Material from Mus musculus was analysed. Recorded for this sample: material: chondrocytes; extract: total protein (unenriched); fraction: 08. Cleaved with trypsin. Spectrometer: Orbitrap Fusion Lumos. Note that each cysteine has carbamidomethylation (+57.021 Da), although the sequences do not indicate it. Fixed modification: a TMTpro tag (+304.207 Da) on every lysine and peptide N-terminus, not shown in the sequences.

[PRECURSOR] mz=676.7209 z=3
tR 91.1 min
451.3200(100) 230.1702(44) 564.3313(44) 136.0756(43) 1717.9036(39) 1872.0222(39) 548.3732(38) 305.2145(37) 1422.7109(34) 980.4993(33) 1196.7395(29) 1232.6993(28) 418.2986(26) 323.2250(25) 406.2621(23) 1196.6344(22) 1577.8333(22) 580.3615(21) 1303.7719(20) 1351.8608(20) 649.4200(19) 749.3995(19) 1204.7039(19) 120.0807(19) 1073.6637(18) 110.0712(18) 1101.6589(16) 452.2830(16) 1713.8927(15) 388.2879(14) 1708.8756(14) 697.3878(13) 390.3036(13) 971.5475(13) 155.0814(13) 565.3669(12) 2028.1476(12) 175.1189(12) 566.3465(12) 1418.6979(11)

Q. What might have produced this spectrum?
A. LIRDEGLMVMDK
ID confidence: secure, 99%
Runners-up: none

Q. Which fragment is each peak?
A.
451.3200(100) [y1] 230.1702(44) [none] 564.3313(44) [none] 136.0756(43) [none] 1717.9036(39) [none] 1872.0222(39) [none] 548.3732(38) [none] 305.2145(37) [whole tag] 1422.7109(34) [none] 980.4993(33) [none] 1196.7395(29) [none] 1232.6993(28) [b8] 418.2986(26) [b1] 323.2250(25) [none] 406.2621(23) [none] 1196.6344(22) [none] 1577.8333(22) [b11] 580.3615(21) [none] 1303.7719(20) [none] 1351.8608(20) [none] 649.4200(19) [none] 749.3995(19) [none] 1204.7039(19) [a8] 120.0807(19) [none] 1073.6637(18) [a7] 110.0712(18) [none] 1101.6589(16) [b7] 452.2830(16) [none] 1713.8927(15) [none] 388.2879(14) [none] 1708.8756(14) [none] 697.3878(13) [y3] 390.3036(13) [a1] 971.5475(13) [b6-17] 155.0814(13) [none] 565.3669(12) [none] 2028.1476(12) [prec] 175.1189(12) [none] 566.3465(12) [y2] 1418.6979(11) [none]

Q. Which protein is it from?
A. Aspartyl/asparaginyl beta-hydroxylase (Asph, Q8BSY0), residues 579 to 590.

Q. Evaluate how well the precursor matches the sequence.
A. Calc. m/z 676.7208, error +0.2 ppm.

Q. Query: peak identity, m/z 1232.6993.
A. It is b8 at m/z 1232.6993: the first 8 residues (LIRDEGLM), charge 1+.

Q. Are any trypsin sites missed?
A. 1, C-terminal to R3.